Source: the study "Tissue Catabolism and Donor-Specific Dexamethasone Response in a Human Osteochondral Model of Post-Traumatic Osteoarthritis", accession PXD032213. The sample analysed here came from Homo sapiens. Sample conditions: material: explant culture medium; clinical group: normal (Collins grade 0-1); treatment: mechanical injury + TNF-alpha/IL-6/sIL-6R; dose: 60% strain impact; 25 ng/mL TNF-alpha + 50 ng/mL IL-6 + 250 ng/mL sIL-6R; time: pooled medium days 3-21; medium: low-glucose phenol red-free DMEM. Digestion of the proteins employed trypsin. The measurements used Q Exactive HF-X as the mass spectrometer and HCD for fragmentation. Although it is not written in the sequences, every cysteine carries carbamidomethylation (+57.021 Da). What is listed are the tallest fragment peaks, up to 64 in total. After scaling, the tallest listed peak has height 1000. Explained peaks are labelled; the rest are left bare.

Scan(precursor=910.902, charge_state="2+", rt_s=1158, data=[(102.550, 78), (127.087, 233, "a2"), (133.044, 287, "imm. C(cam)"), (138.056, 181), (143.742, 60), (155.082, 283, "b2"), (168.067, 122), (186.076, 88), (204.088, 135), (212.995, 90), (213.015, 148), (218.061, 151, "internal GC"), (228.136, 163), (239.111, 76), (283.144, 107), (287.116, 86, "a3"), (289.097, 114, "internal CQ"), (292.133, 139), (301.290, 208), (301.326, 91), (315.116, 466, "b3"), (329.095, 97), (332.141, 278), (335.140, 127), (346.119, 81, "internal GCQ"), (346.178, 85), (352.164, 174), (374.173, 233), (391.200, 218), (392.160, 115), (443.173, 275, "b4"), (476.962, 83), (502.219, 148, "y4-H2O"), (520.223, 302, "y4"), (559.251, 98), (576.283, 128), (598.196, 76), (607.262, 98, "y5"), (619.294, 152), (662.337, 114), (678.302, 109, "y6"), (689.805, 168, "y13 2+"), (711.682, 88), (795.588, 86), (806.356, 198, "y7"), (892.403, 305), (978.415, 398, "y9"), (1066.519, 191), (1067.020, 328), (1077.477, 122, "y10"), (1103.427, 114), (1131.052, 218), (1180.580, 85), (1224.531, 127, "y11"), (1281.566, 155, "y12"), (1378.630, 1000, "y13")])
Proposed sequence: GPCQPGFVGDQASGCQR, probability 99%
Molecular formula: C73H113N25O26S2; Calculated mass: 1819.7730 Da; Bonds covered: 11 of 16; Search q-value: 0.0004; Species: Homo sapiens; Neutral mass: 1819.789 Da; Order not shown by the fragments: G1-P2, G9-D10, G14-R17